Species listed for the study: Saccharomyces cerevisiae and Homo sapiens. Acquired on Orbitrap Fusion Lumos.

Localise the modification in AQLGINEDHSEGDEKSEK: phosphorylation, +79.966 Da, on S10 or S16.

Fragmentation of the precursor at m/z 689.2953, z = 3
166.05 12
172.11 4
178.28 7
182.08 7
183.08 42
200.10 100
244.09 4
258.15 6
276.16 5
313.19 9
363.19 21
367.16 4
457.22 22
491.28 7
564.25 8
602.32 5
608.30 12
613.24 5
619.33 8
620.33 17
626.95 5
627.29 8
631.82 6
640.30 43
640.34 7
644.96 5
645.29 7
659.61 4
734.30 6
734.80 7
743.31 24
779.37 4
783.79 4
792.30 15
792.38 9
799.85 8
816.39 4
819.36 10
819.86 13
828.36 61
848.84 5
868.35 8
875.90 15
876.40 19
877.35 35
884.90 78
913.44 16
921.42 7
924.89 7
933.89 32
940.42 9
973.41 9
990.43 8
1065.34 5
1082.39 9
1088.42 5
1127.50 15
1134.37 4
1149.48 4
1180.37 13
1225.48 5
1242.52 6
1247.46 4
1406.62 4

y3+ at 363.19, y5+ at 620.33 and y7+ at 792.38 can be explained by S10 but not by S16. Assigned site S10: AQLGINEDHS(ph)EGDEKSEK.

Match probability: 0.99
Annotation: {"y2+": 276.16, "y3+": 363.19, "y4+": 491.28, "y5+": 620.33, "y7+": 792.38, "y8+": 921.42, "y9+": 1088.42, "y10+": 1225.48, "y10++": 613.24, "y13++": 792.30, "y14++": 848.84, "y15++": 877.35, "y16++": 933.89, "b2+": 200.10, "b3+": 313.19, "y2-H2O+": 258.15, "y5-H2O+": 602.32, "y10-H3PO4++": 564.25, "y11-H3PO4+": 1242.52, "y13-H3PO4++": 743.31, "y13-NH3++": 783.79, "y14-H3PO4++": 799.85, "y15-H3PO4++": 828.36, "y15-H2O++": 868.35, "y16-H3PO4++": 884.90, "y16-H2O++": 924.89, "b2-NH3+": 183.08, "a2+": 172.11, "NE internal": 244.09}